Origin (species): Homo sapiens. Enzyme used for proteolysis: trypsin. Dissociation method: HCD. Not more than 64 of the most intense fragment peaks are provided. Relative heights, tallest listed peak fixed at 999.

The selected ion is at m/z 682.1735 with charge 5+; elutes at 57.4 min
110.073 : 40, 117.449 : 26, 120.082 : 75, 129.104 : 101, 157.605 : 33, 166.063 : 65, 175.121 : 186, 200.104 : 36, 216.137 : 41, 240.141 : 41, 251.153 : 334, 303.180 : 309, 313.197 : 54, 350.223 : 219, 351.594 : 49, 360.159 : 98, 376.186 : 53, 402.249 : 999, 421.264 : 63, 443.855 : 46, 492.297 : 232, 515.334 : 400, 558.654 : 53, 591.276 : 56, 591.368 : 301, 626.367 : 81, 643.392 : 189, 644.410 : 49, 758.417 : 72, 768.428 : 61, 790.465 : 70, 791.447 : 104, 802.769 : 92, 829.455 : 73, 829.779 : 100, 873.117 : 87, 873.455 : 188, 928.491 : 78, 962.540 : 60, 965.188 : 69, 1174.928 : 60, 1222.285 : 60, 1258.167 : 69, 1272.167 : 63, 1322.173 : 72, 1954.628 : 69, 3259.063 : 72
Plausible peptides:
  IHVAAVAQMDFISKNFVYRTLPFDQLVQR (0.99)
Chemical formula: C157H244N42O41S
Calculated mass: 3405.8020 Da
Precursor error: +8.5 ppm
Explained intensity: 67%
Source protein: tRNA wybutosine-synthesizing protein 5 (TYW5, A2RUC4)
Location: 60-88
Organism: Homo sapiens
Precursor neutral mass: 3405.831 Da
Residues the ladder does not order: I1-H2, A7-Q8, D10-V17, Y18-F23
Matched peaks: 110.07 imm H, 120.08 imm F, 175.12 y1, 200.10 internal AQ, 216.14 internal SK, 251.15 b2, 303.18 y2, 350.22 b3, 360.16 internal PFD, 402.25 y3, 421.26 b4, 492.30 b5, 515.33 y4, 591.37 b6, 626.37 y5-NH3, 643.39 y5, 758.42 y6, 768.43 y12^2, 790.47 b8, 829.46 y20^3